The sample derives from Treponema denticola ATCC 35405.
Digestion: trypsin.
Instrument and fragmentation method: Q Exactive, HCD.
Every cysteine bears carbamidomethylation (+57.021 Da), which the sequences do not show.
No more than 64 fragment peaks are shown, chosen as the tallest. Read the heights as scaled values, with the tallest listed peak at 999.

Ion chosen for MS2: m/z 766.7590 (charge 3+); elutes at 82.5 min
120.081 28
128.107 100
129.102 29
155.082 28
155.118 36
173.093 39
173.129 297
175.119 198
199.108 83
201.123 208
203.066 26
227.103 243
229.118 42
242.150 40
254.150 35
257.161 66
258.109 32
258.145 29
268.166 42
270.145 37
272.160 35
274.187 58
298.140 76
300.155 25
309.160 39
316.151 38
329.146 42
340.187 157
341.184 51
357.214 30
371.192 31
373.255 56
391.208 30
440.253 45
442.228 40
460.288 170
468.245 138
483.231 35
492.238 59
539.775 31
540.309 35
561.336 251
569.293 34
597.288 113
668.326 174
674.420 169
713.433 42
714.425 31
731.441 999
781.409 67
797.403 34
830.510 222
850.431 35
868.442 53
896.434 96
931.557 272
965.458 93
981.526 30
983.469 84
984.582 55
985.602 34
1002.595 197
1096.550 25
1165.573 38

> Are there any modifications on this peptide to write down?
Nope.

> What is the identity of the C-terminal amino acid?
Arginine, written R.

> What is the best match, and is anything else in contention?
#1 VTPELQEALDSLATVGLTSVVR	99%

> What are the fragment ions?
[(731.441, "y7"), (173.129, "a2"), (931.557, "y9"), (561.336, "y5"), (227.103, "int PE"), (830.510, "y8"), (201.123, "b2"), (175.119, "y1"), (1002.595, "y10"), (668.326, "int PELQEA"), (460.288, "y4"), (674.420, "y6"), (340.187, "int PEL"), (468.245, "int PELQ"), (597.288, "int PELQE"), (199.108, "int TP"), (298.140, "int LDS-H2O"), (257.161, "y2-NH3"), (274.187, "y2"), (373.255, "y3"), (984.582, "y10-H2O"), (868.442, "b8"), (329.146, "int QEA"), (229.118, "int LD"), (713.433, "y7-H2O"), (242.150, "int LQ"), (442.228, "int LQEA"), (173.093, "int AT"), (316.151, "int LDS"), (1165.573, "b11-H2O"), (850.431, "b8-H2O"), (254.150, "int SLA-H2O"), (540.309, "b5"), (272.160, "int SLA"), (797.403, "b7"), (258.109, "int QE"), (371.192, "int ELQ"), (981.526, "b9"), (258.145, "int TVG"), (155.082, "int AT-H2O"), (203.066, "int DS"), (300.155, "int ALD"), (1096.550, "b10")]

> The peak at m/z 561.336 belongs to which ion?
m/z 561.336 represents y5, namely the last 5 residues (TSVVR), charge 1+.

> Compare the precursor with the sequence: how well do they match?
With a calculated m/z of 766.7566, the error comes to +3.2 ppm.

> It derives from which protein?
HEAT repeat domain-containing protein (TDE_2349, Q73K73), residues 74 to 95.

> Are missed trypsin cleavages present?
No missed cleavages.